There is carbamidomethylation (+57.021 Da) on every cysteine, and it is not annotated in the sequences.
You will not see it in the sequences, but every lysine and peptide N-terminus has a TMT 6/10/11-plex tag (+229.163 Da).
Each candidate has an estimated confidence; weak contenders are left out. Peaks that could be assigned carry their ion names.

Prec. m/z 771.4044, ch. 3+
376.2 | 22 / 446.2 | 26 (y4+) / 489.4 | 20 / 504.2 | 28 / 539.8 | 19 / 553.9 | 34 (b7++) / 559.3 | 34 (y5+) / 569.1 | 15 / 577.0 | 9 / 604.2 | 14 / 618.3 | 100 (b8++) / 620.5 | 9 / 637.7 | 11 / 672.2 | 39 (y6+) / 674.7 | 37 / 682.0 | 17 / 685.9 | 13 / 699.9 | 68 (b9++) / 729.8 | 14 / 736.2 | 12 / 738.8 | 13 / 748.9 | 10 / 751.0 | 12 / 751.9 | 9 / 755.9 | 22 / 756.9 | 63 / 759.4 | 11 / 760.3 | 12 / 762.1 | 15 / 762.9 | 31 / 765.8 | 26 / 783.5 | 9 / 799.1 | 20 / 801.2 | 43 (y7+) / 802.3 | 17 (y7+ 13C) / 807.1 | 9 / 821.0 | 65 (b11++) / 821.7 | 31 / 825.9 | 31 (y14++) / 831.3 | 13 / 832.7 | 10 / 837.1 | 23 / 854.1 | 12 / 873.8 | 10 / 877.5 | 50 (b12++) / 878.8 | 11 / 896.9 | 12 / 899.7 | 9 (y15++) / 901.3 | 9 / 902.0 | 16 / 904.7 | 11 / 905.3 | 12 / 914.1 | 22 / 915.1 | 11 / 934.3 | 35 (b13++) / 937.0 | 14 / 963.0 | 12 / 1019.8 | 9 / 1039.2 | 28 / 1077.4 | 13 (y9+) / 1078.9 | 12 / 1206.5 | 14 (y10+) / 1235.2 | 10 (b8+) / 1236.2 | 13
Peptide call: REFEGEEEYLEILGITR
Confidence: very strong
Modifications: only the fixed ones | Molecular formula: C100[13C]4H163N24[15N]O34 | Calculated mass: 2311.1899 Da | Mass error: +0.6 ppm | Matched intensity: 43% | Bond coverage: 9 of 16 | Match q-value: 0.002 | Source protein: Limbic system-associated membrane protein (Lsamp, Q8BLK3) | Precursor neutral mass: 2311.191 Da | Specificity: one end was not made by the enzyme | Residues the ladder does not order: R1-E2, E4-E7, G14-R17

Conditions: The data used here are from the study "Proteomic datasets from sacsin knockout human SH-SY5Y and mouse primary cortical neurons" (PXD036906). The sample under study is from Mus musculus. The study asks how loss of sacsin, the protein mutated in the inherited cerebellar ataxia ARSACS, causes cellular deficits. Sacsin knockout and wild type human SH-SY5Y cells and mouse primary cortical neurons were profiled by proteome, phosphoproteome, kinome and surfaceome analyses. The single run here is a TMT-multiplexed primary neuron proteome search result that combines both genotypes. The peptides result from digestion with trypsin. Peptide fragmentation: CID. Fragments were measured at unit resolution, so match them within 0.5 m/z.